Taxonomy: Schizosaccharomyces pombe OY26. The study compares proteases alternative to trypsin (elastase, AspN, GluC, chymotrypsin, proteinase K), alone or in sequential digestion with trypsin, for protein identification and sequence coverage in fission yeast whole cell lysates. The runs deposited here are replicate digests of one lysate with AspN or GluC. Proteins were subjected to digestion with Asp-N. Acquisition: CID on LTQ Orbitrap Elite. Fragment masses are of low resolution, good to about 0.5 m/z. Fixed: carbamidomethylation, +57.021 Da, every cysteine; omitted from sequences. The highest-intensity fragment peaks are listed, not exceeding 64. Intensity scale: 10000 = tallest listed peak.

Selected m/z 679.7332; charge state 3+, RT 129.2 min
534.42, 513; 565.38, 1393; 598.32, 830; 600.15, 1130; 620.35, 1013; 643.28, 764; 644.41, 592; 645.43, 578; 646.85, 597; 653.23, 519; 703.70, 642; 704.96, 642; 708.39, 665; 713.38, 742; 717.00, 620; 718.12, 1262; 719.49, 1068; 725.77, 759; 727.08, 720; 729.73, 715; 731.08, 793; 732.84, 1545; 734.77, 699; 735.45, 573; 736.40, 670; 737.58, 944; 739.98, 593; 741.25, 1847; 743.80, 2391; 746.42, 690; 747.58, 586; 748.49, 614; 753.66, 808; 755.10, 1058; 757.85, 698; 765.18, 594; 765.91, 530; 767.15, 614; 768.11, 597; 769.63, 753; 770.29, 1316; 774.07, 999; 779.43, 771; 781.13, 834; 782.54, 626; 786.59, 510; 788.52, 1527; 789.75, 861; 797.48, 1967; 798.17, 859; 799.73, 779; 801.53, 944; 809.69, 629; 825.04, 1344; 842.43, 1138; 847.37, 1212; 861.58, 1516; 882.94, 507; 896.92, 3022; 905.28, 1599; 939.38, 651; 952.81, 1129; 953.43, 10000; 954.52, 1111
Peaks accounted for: 598.32 -> b10++ or b15+++ | 600.15 -> y5 | 620.35 -> y10++ | 713.38 -> y6 | 719.49 -> b12++ | 741.25 -> y12++ | 797.48 -> y13++ | 842.43 -> y7 | 861.58 -> y14++ | 896.92 -> b15++ | 905.28 -> y15++ | 953.43 -> b16++
Putative peptide: DLSQIQLRIQEIVRVLN (0.99)
Formula: C89H157N27O27; Calculated monoisotopic mass: 2036.1742 Da; Precursor mass error: +1.7 ppm; Share of listed intensity explained: 37%; Protein: 25S rRNA (cytosine-C(5))-methyltransferase nop2 (nop2, O94268); Protein positions: 190-206; Precursor neutral mass: 2036.178 Da; Order taken from the database: D1-L2, Q6-L7, R8-Q10, V13-V15